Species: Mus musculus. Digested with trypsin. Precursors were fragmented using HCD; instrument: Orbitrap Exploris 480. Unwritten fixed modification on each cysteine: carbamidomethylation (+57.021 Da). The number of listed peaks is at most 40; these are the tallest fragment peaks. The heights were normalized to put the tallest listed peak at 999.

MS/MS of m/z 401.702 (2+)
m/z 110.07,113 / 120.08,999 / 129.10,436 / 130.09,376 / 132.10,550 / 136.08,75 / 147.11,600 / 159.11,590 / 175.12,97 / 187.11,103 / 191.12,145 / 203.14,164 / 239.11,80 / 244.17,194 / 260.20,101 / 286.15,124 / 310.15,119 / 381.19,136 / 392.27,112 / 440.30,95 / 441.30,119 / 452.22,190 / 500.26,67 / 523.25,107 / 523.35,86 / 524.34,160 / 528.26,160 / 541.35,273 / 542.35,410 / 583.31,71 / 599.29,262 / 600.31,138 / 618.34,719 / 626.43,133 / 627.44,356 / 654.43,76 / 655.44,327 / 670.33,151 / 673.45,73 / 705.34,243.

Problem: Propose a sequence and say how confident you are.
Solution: PGMCLPK
Confidence: 0.95

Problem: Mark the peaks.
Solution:
129.10	y1-H2O+
130.09	y1-NH3+
147.11	y1+
244.17	y2+
500.26	y4-NH3+
705.34	y6+